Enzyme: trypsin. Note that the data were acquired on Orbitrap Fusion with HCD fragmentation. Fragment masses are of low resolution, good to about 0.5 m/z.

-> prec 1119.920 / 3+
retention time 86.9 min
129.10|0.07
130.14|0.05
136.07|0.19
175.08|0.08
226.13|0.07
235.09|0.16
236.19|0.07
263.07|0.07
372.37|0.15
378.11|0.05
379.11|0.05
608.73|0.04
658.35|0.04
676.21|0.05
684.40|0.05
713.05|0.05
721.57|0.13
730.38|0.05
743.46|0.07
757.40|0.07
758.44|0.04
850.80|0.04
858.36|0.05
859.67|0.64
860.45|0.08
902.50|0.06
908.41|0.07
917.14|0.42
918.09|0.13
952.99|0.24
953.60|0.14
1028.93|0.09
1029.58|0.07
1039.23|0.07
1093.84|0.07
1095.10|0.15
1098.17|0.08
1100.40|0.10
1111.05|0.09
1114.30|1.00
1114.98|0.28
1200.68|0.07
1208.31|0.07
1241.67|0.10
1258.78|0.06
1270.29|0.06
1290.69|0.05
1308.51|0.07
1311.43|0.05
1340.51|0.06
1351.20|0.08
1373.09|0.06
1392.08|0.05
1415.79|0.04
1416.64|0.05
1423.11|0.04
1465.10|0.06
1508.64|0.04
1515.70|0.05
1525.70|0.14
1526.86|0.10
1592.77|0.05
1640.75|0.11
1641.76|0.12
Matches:
1) GSELDRVLGLELGADDYLPKPFNDRELVAR (high)
Molecular formula: C148H237N41O48
Theoretical neutral mass: 3356.7365 Da
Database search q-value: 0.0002
Order taken from the database: G1-E3, L4-D5, L8-E11, L12-D15, P19-K20, P21-N23, R25-A29
Peak identities:
136.07 immonium Y
175.08 y1
372.37 y6++
608.73 y10++
658.35 b6
721.57 y12++
743.46 y6
757.40 b7
758.44 b7 M+1
858.36 y7
859.67 y14++
902.50 b17++
917.14 y15++
952.99 y25+++
1028.93 y27+++
1095.10 y19++
1111.05 b21-H2O++
1114.30 prec-H2O+++
1241.67 b23-H2O++
1525.70 b15
1526.86 b15 M+1
1640.75 b16
1641.76 b16 M+1